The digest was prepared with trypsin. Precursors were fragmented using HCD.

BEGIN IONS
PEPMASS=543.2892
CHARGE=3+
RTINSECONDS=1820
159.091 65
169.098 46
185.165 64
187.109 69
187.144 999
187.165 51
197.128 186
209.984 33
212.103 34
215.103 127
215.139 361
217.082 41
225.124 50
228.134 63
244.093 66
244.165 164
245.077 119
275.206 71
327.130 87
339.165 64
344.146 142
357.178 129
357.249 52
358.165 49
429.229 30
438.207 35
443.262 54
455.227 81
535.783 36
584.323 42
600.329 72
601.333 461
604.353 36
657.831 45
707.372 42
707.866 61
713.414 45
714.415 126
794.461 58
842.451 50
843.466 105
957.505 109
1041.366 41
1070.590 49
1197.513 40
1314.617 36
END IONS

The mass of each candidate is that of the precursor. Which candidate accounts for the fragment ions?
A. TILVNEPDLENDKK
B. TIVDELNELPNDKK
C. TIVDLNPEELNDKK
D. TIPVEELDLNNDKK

TIVDELNELPNDKK, choice B.

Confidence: 99%
Assigned peaks:
mz,ion
275.206,y2+
601.333,y5+
714.415,y6+
843.466,y7+
957.505,y8+
1070.590,y9+
657.831,y11++
707.372,y12++
215.139,b2+
429.229,b4+
187.109,y3-NH3++
197.128,b2-H2O+
187.144,a2+
212.103,internal-PN
215.103,internal-VD
217.082,internal-DE-CO
228.134,internal-LN
244.093,internal-NE
245.077,internal-DE
327.130,internal-PND
339.165,internal-ELN-H2O
344.146,internal-VDE
357.178,internal-ELN
358.165,internal-DEL
455.227,internal-PNDK